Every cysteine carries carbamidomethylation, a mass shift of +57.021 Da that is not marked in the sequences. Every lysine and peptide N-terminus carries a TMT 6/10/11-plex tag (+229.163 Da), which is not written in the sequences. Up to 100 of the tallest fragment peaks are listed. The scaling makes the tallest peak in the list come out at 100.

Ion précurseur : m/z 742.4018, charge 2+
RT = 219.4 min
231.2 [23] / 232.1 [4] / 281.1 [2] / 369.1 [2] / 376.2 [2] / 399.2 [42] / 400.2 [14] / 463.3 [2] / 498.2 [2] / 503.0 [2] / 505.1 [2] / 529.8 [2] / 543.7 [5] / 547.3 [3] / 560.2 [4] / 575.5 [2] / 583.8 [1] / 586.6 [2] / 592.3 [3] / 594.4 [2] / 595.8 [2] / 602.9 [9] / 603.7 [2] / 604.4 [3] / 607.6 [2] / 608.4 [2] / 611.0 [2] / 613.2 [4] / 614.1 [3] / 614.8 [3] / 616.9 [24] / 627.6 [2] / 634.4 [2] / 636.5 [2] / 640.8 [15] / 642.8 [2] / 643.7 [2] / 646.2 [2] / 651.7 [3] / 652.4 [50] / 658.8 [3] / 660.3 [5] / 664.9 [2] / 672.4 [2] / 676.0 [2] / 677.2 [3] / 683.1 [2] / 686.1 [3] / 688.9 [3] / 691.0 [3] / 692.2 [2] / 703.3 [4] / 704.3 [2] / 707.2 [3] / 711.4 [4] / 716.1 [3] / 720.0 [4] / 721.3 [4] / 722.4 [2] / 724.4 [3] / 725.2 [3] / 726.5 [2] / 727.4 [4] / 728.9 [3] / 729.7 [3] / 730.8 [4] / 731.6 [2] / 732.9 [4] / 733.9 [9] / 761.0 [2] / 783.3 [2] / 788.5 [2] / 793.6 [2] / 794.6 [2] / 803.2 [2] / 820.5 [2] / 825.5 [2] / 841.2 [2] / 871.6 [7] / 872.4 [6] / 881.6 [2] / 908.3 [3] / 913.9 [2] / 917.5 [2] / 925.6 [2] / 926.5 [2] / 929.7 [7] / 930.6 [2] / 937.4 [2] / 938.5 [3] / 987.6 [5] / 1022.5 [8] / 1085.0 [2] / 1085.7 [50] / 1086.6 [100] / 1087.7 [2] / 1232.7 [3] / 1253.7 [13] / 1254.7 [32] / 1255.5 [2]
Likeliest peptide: GFIGPGIDVPAPD (confident)
Mods: only the fixed ones; Formula: C66[13C]4H107N14[15N]O20; Intensity explained: 26%; Backbone bonds with an ion: 7 of 12; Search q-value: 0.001; Source protein: Glutamate dehydrogenase 1, mitochondrial (Glud1, P10860); Position in protein: 213-225; Measured neutral mass: 1482.789 Da; Cleavage: one end was not made by the enzyme; Residues whose order the peaks leave open: G1-I3, P5-G6, P10-A11, P12-D13
Matched peaks: 231.2 = y2, 399.2 = y4, 498.2 = y5, 726.5 = y7, 547.3 = b3, 604.4 = b4, 871.6 = b7, 1085.7 = b9, 1253.7 = b11, 400.2 = y4 isotope

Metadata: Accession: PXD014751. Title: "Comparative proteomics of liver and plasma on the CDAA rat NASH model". Sample source (organism): Rattus norvegicus. Experimental condition: strain: Han Wistar (RjHan:WI); time: 12 weeks on diet; diet: CDAA and CSAA animals mixed in one TMT plex. Digestion: trypsin. Acquired on Orbitrap Fusion Lumos with CID. Expect fragment mass errors of up to 0.5 m/z.